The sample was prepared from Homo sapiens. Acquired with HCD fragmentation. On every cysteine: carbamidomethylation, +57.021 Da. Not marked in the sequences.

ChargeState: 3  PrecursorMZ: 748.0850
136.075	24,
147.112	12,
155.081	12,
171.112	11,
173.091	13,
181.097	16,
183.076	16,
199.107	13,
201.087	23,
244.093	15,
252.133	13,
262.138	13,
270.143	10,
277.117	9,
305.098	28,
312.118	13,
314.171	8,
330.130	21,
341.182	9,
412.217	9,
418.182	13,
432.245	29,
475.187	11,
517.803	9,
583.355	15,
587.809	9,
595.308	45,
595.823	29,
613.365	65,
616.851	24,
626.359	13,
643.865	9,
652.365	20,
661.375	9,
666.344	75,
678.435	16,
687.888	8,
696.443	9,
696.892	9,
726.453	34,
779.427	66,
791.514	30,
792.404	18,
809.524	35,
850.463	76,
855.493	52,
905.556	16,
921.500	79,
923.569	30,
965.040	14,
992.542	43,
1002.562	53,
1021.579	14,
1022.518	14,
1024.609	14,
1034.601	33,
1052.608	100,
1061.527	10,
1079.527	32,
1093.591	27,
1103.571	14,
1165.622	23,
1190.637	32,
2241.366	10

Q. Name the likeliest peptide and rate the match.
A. LN(deam)VLRVINEPTAAALAYGLDK (prob. 98%)

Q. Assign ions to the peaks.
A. 136.08: immonium Y, 147.11: y1, 155.08: int TA-H2O, 171.11: int GL, 173.09: int TA, 181.10: int PT-H2O, 199.11: int PT, 244.09: int NE, 252.13: int PTA-H2O, 262.14: y2, 270.14: int PTA, 341.18: int PTAA, 412.22: int PTAAA, 432.25: y4, 517.80: b9-H2O++, 595.31: y5, 595.82: y12++, 616.85: b11-H2O++, 652.37: b12-H2O++, 661.38: b12++, 666.34: y6, 678.44: b6-H2O, 687.89: b13-H2O++, 696.44: b6, 696.89: b13++, 779.43: y7, 791.51: b7-H2O, 809.52: b7, 850.46: y8, 905.56: b8-H2O, 921.50: y9, 923.57: b8, 992.54: y10, 1024.61: a9, 1034.60: b9-H2O, 1052.61: b9, 1093.59: y11, 1190.64: y12

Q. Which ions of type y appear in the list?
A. y1, y2, y4, y5, y6, y7, y8, y9, y10, y11 and y12.